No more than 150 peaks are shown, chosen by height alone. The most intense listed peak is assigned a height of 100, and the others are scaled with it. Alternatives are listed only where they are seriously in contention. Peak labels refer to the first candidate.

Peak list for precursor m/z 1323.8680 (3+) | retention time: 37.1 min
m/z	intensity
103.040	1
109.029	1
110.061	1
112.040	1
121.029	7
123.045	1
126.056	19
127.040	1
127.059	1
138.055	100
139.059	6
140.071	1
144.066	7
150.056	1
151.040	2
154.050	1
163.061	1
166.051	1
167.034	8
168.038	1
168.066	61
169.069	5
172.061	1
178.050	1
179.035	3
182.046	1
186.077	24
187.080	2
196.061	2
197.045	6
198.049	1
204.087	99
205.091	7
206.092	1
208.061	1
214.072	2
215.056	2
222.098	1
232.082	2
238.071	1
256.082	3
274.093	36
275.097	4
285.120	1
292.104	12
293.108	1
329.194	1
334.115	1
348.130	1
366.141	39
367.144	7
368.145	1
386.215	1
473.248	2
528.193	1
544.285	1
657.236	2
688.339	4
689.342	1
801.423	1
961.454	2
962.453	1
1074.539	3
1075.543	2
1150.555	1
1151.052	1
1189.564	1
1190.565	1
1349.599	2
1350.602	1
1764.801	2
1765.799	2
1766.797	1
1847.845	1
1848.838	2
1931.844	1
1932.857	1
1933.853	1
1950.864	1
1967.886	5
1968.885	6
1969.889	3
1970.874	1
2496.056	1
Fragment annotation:
386.22: y4+
473.25: y5+ +S
544.29: y6+ +A
688.34: y8+ +GS
801.42: y9+ +I
961.45: y10+ +C(cam)
1074.54: y11+ +L
1189.56: y12+ +D
1349.60: y13+ +C(cam)
138.06: HexNAc fragment
144.07: HexNAc fragment
168.07: HexNAc-2H2O
186.08: HexNAc-H2O
204.09: HexNAc
274.09: NeuAc-H2O
292.10: NeuAc
366.14: HexHexNAc
528.19: Hex2HexNAc
657.24: HexHexNAcNeuAc
1764.80: Y0+
1967.89: Y1+
139.06: HexNAc fragment M+1
169.07: HexNAc-2H2O M+1
187.08: HexNAc-H2O M+1
205.09: HexNAc M+1
206.09: HexNAc M+2
275.10: NeuAc-H2O M+1
293.11: NeuAc M+1
367.14: HexHexNAc M+1
368.15: HexHexNAc M+2
689.34: y8+ M+1
962.45: y10+ M+1
1075.54: y11+ M+1
1190.57: y12+ M+1
1350.60: y13+ M+1
1765.80: Y0+ M+1
1766.80: Y0+ M+2
1968.89: Y1+ M+1
1969.89: Y1+ M+2
Peptide: N(HexNAc4Hex5NeuAc2)STLC(cam)DLC(cam)IGSASGPGR
ID confidence: strong
Next best: none in contention
Elemental formula: C153H253N29O88S2; Monoisotopic mass: 3968.5655 Da; Mass error: +4.2 ppm; Bonds covered: 9 of 16; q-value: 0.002; Residues the ladder does not order: N1-L4, G10-S11, G14-R17

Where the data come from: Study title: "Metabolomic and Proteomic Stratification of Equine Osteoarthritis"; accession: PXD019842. The sample material stems from Equus caballus. Peptides were produced with trypsin as the protease. The mass spectrometer was Q Exactive.